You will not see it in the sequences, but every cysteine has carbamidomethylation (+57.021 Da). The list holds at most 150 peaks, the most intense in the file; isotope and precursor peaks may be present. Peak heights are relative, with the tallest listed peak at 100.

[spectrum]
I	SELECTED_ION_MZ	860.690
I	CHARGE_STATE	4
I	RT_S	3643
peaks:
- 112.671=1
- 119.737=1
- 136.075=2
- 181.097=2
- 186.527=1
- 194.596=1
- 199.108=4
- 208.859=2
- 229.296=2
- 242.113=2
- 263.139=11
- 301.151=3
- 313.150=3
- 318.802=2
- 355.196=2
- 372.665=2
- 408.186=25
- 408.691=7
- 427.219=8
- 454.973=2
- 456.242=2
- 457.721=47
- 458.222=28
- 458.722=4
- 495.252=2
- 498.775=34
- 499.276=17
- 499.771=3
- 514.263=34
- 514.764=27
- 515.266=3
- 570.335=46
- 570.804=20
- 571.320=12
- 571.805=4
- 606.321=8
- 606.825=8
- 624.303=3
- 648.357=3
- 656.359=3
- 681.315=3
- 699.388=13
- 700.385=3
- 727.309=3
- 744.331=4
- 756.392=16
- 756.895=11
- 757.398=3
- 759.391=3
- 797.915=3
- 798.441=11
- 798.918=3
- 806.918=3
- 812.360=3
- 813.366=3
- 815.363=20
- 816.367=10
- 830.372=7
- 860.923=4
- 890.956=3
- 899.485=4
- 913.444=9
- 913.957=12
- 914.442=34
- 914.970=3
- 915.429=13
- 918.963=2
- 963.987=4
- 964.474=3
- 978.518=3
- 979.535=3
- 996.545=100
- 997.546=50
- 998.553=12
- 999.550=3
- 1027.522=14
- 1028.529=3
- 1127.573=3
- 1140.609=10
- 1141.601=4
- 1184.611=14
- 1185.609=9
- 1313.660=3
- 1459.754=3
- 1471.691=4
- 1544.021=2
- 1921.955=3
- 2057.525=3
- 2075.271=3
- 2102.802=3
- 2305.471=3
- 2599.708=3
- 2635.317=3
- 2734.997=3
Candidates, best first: {"[+42.0106]-QGSPNGYAVLLATQATPSGLGTEGMPTVEPGLQR": 0.90}
Modifications: acetylation on the N-terminus; Elemental formula: C148H239N41O51S; Theoretical neutral mass: 3438.7089 Da; Source protein: Putative RNA-binding protein 15B (RBM15B, Q8NDT2); Species: Homo sapiens; Precursor neutral mass: 3438.731 Da; Stretches of unproven order: Q1-A15, P17-L20, G21-T22, P30-R34
Labelled peaks:
y5 570.34
y6 699.39
y7 798.44
y8 899.49
y9 996.55
y9(2+) 498.78
y10 1127.57
y11 1184.61
y12 1313.66
y14 1471.69
y18(2+) 913.44
y19(2+) 963.99
y9-H2O 978.52
y9-NH3 979.54
int. GSP 242.11
int. ATQ 301.15
int. PSGL 355.20
int. PTVE 427.22
Imm-Y 136.08
y9(2+) isotope 499.28
y6 isotope 700.39
y9 isotope 997.55
y9 2nd isotope 998.55
y9 3rd isotope 999.55
y11 isotope 1185.61

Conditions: The material is from Homo sapiens. The peptides come from proteins digested with trypsin. Frag. method: HCD.